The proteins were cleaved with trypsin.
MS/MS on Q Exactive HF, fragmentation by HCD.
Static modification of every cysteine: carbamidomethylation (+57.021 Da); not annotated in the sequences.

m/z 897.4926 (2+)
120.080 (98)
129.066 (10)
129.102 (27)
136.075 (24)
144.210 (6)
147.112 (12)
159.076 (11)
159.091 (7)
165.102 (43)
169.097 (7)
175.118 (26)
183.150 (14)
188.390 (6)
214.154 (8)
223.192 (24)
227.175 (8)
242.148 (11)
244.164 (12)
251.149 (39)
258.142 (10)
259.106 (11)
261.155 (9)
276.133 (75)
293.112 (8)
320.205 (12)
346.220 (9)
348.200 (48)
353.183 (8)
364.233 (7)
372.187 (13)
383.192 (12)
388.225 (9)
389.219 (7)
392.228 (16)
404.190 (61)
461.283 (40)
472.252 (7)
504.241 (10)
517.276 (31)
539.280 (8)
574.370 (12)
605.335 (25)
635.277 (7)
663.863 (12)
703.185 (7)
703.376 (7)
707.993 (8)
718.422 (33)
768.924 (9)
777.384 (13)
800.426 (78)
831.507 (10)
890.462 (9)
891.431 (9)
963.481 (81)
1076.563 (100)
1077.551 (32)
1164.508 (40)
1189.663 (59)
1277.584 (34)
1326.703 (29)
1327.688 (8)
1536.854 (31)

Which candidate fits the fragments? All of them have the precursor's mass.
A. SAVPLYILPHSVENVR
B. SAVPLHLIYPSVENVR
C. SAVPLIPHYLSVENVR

Answer: B
Looking at matched b and y ions, we get 10 for A, 17 for B and 10 for C.

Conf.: high
Peak identities: immonium Y at 136.075, b2 at 159.076, y1 at 175.118, internal LI at 227.175, internal LH at 251.149, b3 at 258.142, internal PLH at 348.200, internal LHL at 364.233, y3 at 388.225, internal PLHL at 461.283, y4 at 517.276, internal PLHLI at 574.370, b6 at 605.335, y11²⁺ at 663.863, y6 at 703.376, b7 at 718.422, y13²⁺ at 768.924, y7 at 800.426, b8 at 831.507, y8 at 963.481, y9 at 1076.563, y10 at 1189.663, y11 at 1326.703, y13 at 1536.854